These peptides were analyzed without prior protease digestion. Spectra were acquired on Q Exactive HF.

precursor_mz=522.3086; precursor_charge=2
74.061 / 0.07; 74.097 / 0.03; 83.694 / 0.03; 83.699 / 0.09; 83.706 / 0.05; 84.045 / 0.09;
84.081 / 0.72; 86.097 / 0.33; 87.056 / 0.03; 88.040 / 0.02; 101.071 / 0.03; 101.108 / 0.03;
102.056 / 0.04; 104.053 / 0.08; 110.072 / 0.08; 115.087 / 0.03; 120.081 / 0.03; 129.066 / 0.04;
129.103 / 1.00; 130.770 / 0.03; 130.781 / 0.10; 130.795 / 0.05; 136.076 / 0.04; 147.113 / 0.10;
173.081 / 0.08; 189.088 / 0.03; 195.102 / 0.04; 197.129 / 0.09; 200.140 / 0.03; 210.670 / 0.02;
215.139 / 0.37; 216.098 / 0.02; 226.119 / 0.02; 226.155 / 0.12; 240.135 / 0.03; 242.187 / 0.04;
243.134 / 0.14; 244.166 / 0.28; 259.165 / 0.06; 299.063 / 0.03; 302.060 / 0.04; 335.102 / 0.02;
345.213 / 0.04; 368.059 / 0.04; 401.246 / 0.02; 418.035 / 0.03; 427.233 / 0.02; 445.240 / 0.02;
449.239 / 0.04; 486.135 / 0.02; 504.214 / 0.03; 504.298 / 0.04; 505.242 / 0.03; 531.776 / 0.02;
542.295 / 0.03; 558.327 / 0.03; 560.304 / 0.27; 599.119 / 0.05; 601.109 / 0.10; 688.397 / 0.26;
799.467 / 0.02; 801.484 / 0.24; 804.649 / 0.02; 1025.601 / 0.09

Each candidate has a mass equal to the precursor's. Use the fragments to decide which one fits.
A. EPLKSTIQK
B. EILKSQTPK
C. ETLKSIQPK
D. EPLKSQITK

B

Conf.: 99%
Annotated peaks: 129.103 (y1-H2O+), 84.081 (immonium K-NH3), 215.139 (a2+), 86.097 (immonium L/I), 244.166 (y2+), 560.304 (y5+), 688.397 (y6+), 801.484 (y7+), 243.134 (b2+), 226.155 (y2-H2O+), 147.113 (y1+), 84.045 (immonium E-H2O), 74.061 (immonium T), 102.056 (a1+), 345.213 (y3+), 542.295 (y5-H2O+), 101.071 (immonium Q), 101.108 (immonium K), 445.240 (int KSQT), 401.246 (y7++)